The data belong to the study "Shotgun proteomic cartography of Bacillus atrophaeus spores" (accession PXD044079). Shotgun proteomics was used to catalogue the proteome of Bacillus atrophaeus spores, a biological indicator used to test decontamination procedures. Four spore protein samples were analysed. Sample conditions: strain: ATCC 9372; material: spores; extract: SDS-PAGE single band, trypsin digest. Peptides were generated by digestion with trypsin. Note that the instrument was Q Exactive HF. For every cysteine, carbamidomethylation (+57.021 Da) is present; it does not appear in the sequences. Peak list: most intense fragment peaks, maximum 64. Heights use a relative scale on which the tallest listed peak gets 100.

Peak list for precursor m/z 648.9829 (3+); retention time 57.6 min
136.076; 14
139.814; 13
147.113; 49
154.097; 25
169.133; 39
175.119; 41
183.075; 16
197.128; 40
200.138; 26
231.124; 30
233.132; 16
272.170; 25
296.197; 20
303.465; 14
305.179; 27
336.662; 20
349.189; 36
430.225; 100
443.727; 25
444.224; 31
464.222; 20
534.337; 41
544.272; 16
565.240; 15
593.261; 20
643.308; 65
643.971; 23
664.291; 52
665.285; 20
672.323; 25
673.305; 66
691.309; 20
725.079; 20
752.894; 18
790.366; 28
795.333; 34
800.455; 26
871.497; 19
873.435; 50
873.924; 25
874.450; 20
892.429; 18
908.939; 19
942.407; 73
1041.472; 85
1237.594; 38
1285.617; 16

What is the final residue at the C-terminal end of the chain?
Lysine, K.

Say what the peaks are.
147.113 y1 | 169.133 int(PV-CO) | 183.075 b2-NH3 | 197.128 int(PV) | 296.197 int(PVV) | 349.189 y3 | 443.727 b9-H2O++ | 444.224 b9-NH3++ | 464.222 y4 | 593.261 y5 | 643.308 p-NH3+++ | 664.291 y6 | 691.309 b7-NH3 | 790.366 b15-NH3++ | 795.333 y7 | 908.939 y17++ | 942.407 y8 | 1041.472 y9 | 1237.594 y11

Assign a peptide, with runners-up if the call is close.
QAGEGKHPVVFMAEDAMK
Certainty: secure, 99%

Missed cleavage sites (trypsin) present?
Missed cleavages: 1; C-terminal to K6.

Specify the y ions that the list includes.
y1, y3, y4, y5, y6, y7, y8, y9, y11 and y17.